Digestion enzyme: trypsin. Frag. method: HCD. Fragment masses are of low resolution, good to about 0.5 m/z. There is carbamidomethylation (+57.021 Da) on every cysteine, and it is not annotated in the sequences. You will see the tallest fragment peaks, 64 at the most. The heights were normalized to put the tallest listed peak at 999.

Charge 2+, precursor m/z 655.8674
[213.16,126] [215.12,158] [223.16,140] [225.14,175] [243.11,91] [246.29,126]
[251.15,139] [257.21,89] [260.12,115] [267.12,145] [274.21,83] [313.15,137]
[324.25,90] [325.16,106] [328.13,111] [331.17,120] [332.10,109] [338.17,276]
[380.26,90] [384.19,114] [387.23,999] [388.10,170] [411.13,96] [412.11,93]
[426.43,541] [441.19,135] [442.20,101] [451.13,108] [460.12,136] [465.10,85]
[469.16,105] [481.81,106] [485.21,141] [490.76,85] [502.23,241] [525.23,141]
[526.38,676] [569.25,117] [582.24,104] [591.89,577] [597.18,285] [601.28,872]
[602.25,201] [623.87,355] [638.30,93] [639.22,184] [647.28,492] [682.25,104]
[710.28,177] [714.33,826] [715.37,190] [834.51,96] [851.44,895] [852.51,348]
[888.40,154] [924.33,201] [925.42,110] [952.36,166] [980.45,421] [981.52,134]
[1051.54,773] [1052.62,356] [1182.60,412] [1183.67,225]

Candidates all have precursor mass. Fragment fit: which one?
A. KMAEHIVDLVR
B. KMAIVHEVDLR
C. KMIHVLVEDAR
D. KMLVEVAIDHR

A, sequence KMAEHIVDLVR. Matches (b and y ions) = 20 for A, 10 for B, 8 for C and 8 for D.

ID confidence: 0.99
Interpreted peaks: b2-17 243.11, b2 260.12, y2 274.21, b3-18 313.15, b3 331.17, y3 387.23, y3+i 388.10, y7^2 426.43, b4 460.12, y4-17 485.21, y8^2 490.76, y4 502.23, y9^2 526.38, a5 or b10^2 569.25, y10^2 591.89, b5 597.18, y5 601.28, y5+i 602.25, a6 682.25, b6 710.28, y6 714.33, y6+i 715.37, y7 851.44, y7+i 852.51, b8 924.33, b8+i 925.42, y8 980.45, y8+i 981.52, y9 1051.54, y9+i 1052.62, y10 1182.60, y10+i 1183.67